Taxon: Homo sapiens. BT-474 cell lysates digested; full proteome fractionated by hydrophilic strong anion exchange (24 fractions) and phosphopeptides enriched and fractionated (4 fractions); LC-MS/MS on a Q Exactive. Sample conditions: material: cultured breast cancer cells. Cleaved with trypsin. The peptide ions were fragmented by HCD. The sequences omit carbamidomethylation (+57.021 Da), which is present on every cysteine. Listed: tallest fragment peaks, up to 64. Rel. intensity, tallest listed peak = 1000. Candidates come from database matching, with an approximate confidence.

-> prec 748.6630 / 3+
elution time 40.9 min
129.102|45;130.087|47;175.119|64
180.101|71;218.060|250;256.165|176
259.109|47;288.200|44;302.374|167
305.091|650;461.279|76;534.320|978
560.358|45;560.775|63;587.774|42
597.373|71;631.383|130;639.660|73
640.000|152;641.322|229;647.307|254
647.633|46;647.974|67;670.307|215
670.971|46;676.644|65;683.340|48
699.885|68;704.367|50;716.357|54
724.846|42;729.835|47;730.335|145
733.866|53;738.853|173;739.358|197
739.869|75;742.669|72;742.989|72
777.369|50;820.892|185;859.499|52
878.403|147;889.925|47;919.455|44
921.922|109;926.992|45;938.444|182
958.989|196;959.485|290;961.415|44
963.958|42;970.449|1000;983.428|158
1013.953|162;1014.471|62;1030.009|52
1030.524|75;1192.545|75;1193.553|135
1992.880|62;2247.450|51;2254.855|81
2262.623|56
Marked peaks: 175.119 is y1, 218.060 is b2, 305.091 is b3, 461.279 is y4, 560.358 is y5, 631.383 is y6, 683.340 is y12(2+), 724.846 is y13-H2O(2+), 733.866 is y13(2+), 742.669 is p-H2O(3+), 742.989 is p-NH3(3+), 777.369 is y14(2+), 820.892 is y15(2+), 859.499 is y8, 878.403 is y16(2+), 889.925 is y17-CH4SO(2+), 921.922 is y17(2+), 938.444 is y18-CH4SO(2+), 970.449 is y18(2+), 1013.953 is y19(2+)
Possible identities:
- CGSPSDSSTTEEM[+15.9949]EVAVSKAR | 0.99
Formula: C87H146N26O39S2
Calculated mass: 2242.9682 Da
Intensity explained: 40%
Bonds covered: 13 of 20
From protein: RAC-beta serine/threonine-protein kinase (AKT2, P31751)
Protein positions: 124-144
Taxon: Homo sapiens
Neutral mass: 2242.967 Da
Residues the ladder does not order: C1-G2, T10-M13, E14-V15, S18-A20